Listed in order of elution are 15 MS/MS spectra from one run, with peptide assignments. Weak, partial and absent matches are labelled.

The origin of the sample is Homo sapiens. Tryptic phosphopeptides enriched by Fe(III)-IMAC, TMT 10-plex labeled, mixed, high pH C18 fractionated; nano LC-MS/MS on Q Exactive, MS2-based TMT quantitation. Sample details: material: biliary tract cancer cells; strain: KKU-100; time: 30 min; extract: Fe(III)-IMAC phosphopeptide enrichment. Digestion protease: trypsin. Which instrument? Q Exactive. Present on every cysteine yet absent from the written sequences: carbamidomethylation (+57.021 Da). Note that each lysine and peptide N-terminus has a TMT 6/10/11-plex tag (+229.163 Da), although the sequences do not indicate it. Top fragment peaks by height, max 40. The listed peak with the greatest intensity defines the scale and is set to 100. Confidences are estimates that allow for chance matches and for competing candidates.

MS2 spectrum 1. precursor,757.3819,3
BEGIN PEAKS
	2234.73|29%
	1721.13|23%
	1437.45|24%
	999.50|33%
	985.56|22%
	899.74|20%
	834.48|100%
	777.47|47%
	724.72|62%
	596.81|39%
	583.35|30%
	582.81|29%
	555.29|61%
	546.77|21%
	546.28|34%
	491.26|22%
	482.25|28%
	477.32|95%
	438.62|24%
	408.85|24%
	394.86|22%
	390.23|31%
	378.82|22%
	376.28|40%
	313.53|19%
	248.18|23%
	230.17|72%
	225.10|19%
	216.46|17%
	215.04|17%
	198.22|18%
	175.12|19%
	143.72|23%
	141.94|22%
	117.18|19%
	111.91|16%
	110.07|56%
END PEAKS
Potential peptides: {"GRASSHSS[Phospho]QTQGGGSVTK": "35%", "GRASSHS[Phospho]SQTQGGGSVTK": "20%", "GRAS[Phospho]SHSSQTQGGGSVTK": "20%", "GRASS[Phospho]HSSQTQGGGSVTK": "10%"}
The doubt is over which residue is modified.
Peak assignments for the first candidate:
834.48: y7+
477.32: y2+
230.17: intact tag
724.72: precursor-H3PO4+++
555.29: b9-H3PO4++
110.07: imm. H
777.47: y6+
376.28: y1+
583.35: b4-H2O+
491.26: b8-H3PO4++
225.10: internal-SH

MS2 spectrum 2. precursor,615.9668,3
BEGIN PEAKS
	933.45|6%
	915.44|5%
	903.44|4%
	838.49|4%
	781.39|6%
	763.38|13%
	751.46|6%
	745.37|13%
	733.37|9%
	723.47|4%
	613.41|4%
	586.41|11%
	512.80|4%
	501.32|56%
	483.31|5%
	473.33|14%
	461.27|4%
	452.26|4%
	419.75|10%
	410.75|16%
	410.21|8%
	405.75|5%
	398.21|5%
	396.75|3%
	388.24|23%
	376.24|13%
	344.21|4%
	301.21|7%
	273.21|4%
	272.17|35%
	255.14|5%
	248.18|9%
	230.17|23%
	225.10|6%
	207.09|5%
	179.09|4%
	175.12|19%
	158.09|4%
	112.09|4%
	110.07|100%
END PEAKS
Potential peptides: {"ASLLHSM[Oxidation]PTHSS[Phospho]PR": "70%", "ASLLHSM[Oxidation]PT[Phospho]HSSPR": "10%", "ASLLHSM[Oxidation]PTHS[Phospho]SPR": "10%"}
The doubt is over which residue is modified.
Peak assignments for the first candidate:
110.07: imm. H
501.32: b3+
272.17: y2+
230.17: intact tag
388.24: b2+
175.12: y1+
410.75: b6-H2O++
473.33: a3+
763.38: y7-H3PO4+
376.24: b5++
419.75: b6++
301.21: b1+
225.10: internal-HS
751.46: b5+
255.14: y2-NH3+
483.31: b3-H2O+
207.09: internal-HS-H2O
723.47: a5+
112.09: imm. R-NH3
838.49: b6+
273.21: a1+
158.09: y1-NH3+

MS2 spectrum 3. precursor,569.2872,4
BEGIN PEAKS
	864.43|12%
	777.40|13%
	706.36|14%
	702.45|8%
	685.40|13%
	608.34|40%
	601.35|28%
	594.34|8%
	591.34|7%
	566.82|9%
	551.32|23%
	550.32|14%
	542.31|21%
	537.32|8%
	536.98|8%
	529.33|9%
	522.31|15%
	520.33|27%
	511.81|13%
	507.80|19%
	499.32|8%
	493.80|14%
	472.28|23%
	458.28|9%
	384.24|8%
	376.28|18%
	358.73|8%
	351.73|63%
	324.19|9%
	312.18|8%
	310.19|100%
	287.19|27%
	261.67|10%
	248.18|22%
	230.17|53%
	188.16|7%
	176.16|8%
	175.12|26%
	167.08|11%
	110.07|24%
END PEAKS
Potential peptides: {"KDPSGASNPSADS[Phospho]PLHR": "99%"}
Peak assignments:
351.73: b2++
230.17: intact tag
608.34: b8++
175.12: y1+
110.07: imm. H
472.28: b5++
551.32: b7++
542.31: b7-H2O++
507.80: b6++
522.31: y4+
706.36: y6-H3PO4+
777.40: y7-H3PO4+
864.43: y8-H3PO4+
702.45: b2+
312.18: y2+
591.34: y5-H3PO4+

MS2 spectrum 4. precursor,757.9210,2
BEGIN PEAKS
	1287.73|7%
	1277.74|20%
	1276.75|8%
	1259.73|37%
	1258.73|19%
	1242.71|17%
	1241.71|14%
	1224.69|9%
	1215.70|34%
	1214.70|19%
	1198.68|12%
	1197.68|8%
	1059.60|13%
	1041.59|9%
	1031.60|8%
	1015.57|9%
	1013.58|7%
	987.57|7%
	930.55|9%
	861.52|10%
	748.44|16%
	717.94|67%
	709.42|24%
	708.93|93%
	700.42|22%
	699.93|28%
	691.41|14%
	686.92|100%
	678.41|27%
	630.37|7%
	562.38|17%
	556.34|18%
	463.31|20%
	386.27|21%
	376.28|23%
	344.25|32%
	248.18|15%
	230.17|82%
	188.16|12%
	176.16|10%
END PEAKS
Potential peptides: {"RTS[Phospho]LGEVSK": "90%", "RT[Phospho]SLGEVSK": "5%"}
The doubt is over which residue is modified.
Peak assignments for the first candidate:
708.93: precursor-H3PO4++
230.17: intact tag
376.28: y1+
386.27: b1+
463.31: y2+
556.34: b3-H3PO4+
562.38: y3+
748.44: y5+
691.41: y4+
861.52: y6+
1041.59: b8-H3PO4+
930.55: y7-H3PO4+
1031.60: y8-H3PO4+

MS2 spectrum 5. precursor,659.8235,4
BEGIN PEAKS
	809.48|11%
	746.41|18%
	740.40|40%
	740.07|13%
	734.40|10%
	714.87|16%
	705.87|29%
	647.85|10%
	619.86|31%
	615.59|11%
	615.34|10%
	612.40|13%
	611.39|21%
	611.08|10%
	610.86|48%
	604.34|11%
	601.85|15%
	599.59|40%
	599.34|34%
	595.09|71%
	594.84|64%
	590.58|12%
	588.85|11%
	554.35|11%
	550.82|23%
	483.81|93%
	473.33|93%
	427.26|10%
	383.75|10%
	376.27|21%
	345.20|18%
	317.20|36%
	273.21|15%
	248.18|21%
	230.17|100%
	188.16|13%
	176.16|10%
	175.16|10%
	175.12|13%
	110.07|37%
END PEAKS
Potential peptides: {"DM[Oxidation]S[Phospho]LKDSGS[Phospho]DLSHRPK": "60%", "DM[Oxidation]S[Phospho]LKDS[Phospho]GSDLSHRPK": "25%", "DM[Oxidation]SLKDS[Phospho]GS[Phospho]DLSHRPK": "10%"}
The doubt is over which residue is modified.
Peak assignments for the first candidate:
230.17: intact tag
473.33: y2+
483.81: y6++
110.07: imm. H
317.20: a1+
376.27: y1+
345.20: b1+
612.40: y3-NH3+
604.34: y9-H3PO4++
427.26: y5++
647.85: y10-H3PO4++
383.75: y4++

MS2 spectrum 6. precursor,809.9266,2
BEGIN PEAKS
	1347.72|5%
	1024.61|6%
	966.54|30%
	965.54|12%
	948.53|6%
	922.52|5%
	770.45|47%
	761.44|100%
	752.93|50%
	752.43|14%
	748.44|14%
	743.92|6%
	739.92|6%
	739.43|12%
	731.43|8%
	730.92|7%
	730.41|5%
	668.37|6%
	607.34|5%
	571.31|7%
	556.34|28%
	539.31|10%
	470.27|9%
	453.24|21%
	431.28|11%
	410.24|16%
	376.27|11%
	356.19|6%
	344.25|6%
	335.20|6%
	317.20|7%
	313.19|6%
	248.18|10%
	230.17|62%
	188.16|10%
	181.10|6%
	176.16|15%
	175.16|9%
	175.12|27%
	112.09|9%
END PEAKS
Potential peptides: {"SRT[Phospho]PSLPTPPTR": "95%"}
Peak assignments:
230.17: intact tag
556.34: b3-H3PO4+
175.12: y1+
453.24: y4-NH3+
965.54: y9+
470.27: y4+
112.09: imm. R-NH3
317.20: b1+
571.31: y5+
668.37: y6+
948.53: y9-NH3+
356.19: y3-NH3+

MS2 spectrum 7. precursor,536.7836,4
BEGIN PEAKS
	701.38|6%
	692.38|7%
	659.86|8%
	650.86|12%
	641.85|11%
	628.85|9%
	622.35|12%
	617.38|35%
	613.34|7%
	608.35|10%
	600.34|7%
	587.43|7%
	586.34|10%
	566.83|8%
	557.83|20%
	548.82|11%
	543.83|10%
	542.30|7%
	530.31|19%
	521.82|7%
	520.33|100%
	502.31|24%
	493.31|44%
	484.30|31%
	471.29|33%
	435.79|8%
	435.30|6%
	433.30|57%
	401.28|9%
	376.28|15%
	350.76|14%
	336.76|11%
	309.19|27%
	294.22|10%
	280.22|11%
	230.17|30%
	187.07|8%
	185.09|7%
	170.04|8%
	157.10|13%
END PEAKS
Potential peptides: {"KLTS[Phospho]DEEGEPSGK": "90%", "KLT[Phospho]SDEEGEPSGK": "10%"}
The doubt is over which residue is modified.
Peak assignments for the first candidate:
520.33: y3+
433.30: y2+
493.31: b5-H3PO4++
617.38: y4+
230.17: intact tag
309.19: y4++
502.31: y3-H2O+
557.83: b6-H3PO4++
376.28: y1+
350.76: b2++
157.10: internal-PS-CO
622.35: b7-H3PO4++
650.86: b8-H3PO4++
294.22: b1++
401.28: b3++
187.07: internal-EG
435.79: b4-H3PO4++
587.43: b1+
185.09: internal-PS
542.30: b5++

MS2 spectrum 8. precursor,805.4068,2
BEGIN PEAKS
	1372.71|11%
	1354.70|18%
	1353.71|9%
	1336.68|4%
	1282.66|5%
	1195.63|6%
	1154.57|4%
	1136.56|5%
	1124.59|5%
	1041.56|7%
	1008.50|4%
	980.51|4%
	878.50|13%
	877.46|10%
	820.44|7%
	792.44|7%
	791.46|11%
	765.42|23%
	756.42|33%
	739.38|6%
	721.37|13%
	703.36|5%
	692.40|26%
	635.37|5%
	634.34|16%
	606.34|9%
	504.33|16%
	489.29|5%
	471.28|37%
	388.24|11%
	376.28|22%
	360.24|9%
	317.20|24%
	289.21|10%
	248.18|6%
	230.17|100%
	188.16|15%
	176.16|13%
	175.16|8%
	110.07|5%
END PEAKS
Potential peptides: {"SAT[Phospho]YSVGMQK": "95%"}
Peak assignments:
230.17: intact tag
471.28: b3-H3PO4+
756.42: precursor-H3PO4++
692.40: y4+
317.20: b1+
376.28: y1+
634.34: b4-H3PO4+
504.33: y2+
878.50: y6+
721.37: b5-H3PO4+
791.46: y5+
388.24: b2+
289.21: a1+
877.46: b7-H3PO4+
360.24: a2+
820.44: b6-H3PO4+
1041.56: y7+
1195.63: y9-H3PO4+
1124.59: y8-H3PO4+
1136.56: b9-H3PO4+
635.37: y3+
1008.50: b8-H3PO4+

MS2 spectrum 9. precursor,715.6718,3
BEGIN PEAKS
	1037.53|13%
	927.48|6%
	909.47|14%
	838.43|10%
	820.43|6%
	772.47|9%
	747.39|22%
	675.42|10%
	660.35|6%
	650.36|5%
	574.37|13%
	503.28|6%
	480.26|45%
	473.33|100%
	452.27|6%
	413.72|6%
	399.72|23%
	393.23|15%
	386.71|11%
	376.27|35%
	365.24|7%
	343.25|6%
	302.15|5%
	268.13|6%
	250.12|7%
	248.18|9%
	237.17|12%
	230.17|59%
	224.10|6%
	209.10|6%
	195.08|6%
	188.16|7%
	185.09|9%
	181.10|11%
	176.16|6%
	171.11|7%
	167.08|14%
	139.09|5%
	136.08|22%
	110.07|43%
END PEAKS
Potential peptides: {"YSPTS[Phospho]PTYS[Phospho]PTTPK": "60%", "YSPT[Phospho]SPTYS[Phospho]PTTPK": "10%", "YSPTS[Phospho]PT[Phospho]YSPTTPK": "10%"}
The doubt is over which residue is modified.
Peak assignments for the first candidate:
473.33: y2+
230.17: intact tag
480.26: b2+
376.27: y1+
747.39: b5-H3PO4+
136.08: imm. Y
393.23: b1+
167.08: internal-SP-H2O
574.37: y3+
237.17: y2++
675.42: y4+
185.09: internal-SP
772.47: y5+
365.24: a1+
660.35: b4-H2O+
452.27: a2+

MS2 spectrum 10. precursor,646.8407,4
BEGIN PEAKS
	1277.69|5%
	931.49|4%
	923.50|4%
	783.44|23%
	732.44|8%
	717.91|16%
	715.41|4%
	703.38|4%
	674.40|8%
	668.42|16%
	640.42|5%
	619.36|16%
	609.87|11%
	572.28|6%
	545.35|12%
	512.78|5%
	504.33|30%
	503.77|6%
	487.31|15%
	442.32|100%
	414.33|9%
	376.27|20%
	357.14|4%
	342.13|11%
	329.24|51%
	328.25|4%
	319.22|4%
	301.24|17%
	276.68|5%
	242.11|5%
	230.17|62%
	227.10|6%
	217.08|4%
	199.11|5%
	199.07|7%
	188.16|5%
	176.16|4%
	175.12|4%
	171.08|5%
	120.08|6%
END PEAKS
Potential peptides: {"VIPEDAS[Phospho]ESEEKLDQK": "95%"}
Peak assignments:
442.32: b2+
230.17: intact tag
329.24: b1+
504.33: y2+
783.44: b5+
376.27: y1+
301.24: a1+
668.42: b4+
619.36: y3+
717.91: y8++
487.31: y2-NH3+
545.35: y5++
609.87: y6++
342.13: internal-PED
414.33: a2+
674.40: y7++
732.44: y4+
199.07: internal-ES-H2O
227.10: internal-PE
640.42: a4+
199.11: internal-PE-CO
923.50: b7-H3PO4+
715.41: y4-NH3+
703.38: internal-SEEK
217.08: internal-ES

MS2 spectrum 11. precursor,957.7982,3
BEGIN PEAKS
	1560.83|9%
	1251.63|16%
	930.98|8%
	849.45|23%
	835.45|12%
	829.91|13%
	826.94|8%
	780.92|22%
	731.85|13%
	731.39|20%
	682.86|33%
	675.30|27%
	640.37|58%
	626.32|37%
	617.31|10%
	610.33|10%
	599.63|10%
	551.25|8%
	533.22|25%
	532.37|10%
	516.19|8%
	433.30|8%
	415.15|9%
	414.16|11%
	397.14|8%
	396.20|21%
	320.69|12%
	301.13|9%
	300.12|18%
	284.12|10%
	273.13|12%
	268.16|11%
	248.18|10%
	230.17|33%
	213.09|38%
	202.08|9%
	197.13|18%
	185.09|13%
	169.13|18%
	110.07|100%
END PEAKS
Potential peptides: {"RGQS[Phospho]PQSSPDLPVHYIPVAPDSNT": "85%"}
Peak assignments:
110.07: imm. H
640.37: b4-H3PO4+
213.09: internal-PD
626.32: b10-H3PO4++
230.17: intact tag
682.86: b11-H3PO4++
675.30: b10++
533.22: y5+
849.45: b14-H3PO4++
780.92: b13-H3PO4++
731.39: b12-H3PO4++
197.13: internal-PV
169.13: internal-PV-CO
300.12: internal-SPD
1251.63: b10-H3PO4+
731.85: b11++
185.09: internal-SP
829.91: b13++
273.13: internal-HY-CO
320.69: b4-H3PO4++
268.16: internal-PVA
414.16: internal-PDSN
610.33: internal-PVHYI
284.12: internal-APD
202.08: internal-SN
301.13: internal-HY
1560.83: b13-H3PO4+
516.19: y5-NH3+
930.98: b15-H3PO4++

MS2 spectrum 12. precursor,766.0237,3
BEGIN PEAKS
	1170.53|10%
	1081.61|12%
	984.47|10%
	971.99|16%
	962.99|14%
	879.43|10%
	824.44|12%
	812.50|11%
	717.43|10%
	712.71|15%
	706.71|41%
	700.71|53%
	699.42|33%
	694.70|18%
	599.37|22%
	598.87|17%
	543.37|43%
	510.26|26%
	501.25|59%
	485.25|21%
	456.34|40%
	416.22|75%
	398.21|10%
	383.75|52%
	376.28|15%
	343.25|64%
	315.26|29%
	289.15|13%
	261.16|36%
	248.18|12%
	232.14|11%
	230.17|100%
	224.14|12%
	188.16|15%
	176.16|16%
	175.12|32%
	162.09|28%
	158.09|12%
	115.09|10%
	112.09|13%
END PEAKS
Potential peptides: {"LLSSSLT[Phospho]ADCSLRS[Phospho]PSGR": "75%", "LLSSS[Phospho]LTADCSLRS[Phospho]PSGR": "10%", "LLSS[Phospho]SLTADCSLRS[Phospho]PSGR": "5%", "LLSSSLTADCS[Phospho]LRS[Phospho]PSGR": "5%"}
The doubt is over which residue is modified.
Peak assignments for the first candidate:
230.17: intact tag
416.22: y4+
343.25: b1+
501.25: y9-H3PO4++
543.37: b3+
456.34: b2+
699.42: b5-H2O+
175.12: y1+
315.26: a1+
485.25: y5-H3PO4+
112.09: imm. R-NH3
158.09: y1-NH3+
812.50: b6-H2O+
232.14: y2+
717.43: b5+
398.21: y4-H2O+

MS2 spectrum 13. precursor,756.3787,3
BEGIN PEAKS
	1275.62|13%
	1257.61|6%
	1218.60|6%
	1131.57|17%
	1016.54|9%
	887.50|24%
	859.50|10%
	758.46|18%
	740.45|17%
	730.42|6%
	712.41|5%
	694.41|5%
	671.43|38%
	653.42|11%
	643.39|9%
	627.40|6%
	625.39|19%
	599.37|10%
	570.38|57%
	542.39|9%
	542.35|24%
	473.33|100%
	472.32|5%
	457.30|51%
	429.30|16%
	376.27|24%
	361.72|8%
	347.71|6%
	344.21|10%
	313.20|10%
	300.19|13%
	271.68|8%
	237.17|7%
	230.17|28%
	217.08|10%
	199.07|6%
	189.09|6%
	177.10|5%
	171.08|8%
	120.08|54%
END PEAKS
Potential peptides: {"GGQLS[Phospho]PVCNGGIM[Oxidation]TPPK": "85%"}
Peak assignments:
473.33: y2+
570.38: y3+
671.43: y4+
230.17: intact tag
376.27: y1+
653.42: y4-H2O+
344.21: b2+
237.17: y2++

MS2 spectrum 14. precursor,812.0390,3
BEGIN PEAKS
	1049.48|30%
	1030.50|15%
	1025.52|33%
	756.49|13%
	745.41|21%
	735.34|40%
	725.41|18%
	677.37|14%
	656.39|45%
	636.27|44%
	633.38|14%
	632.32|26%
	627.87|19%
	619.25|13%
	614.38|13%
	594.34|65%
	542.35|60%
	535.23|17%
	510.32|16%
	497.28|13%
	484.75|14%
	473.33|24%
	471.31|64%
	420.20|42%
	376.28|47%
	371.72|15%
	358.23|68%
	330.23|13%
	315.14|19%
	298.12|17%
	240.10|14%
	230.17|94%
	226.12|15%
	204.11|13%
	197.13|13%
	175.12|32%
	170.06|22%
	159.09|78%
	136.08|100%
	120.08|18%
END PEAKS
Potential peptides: {"QIANS[Phospho]QDGYVWQVTDMNR": "85%", "QIANSQDGY[Phospho]VWQVTDMNR": "10%"}
The doubt is over which residue is modified.
Peak assignments for the first candidate:
136.08: imm. Y
230.17: intact tag
159.09: imm. W
358.23: b1+
471.31: b2+
542.35: b3+
656.39: b4+
636.27: y5+
420.20: y3+
735.34: y6+
1025.52: b8-H3PO4+
175.12: y1+
1049.48: y8+
315.14: internal-WQ
725.41: b5-H3PO4+
535.23: y4+
330.23: a1+
619.25: y5-NH3+

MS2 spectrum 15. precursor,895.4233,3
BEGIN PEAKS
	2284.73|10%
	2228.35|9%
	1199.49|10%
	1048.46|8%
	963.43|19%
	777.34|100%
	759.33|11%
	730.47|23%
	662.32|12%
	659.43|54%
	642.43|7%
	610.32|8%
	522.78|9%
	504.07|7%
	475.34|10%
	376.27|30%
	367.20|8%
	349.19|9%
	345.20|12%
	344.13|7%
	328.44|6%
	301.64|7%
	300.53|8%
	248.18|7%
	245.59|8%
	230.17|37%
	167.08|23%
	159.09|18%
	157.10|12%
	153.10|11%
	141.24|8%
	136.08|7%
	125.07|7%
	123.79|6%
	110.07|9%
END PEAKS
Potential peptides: {"DESTDWPLSS[Phospho]PSPMDAPSVK": "45%", "DESTDWPLSSPS[Phospho]PMDAPSVK": "30%", "DESTDWPLS[Phospho]SPSPMDAPSVK": "10%"}
The doubt is over which residue is modified.
Peak assignments for the first candidate:
777.34: b5+
659.43: y4+
230.17: intact tag
376.27: y1+
730.47: y5+
963.43: b6+
159.09: imm. W
345.20: b1+
662.32: b4+
759.33: b5-H2O+
475.34: y2+
344.13: internal-PMD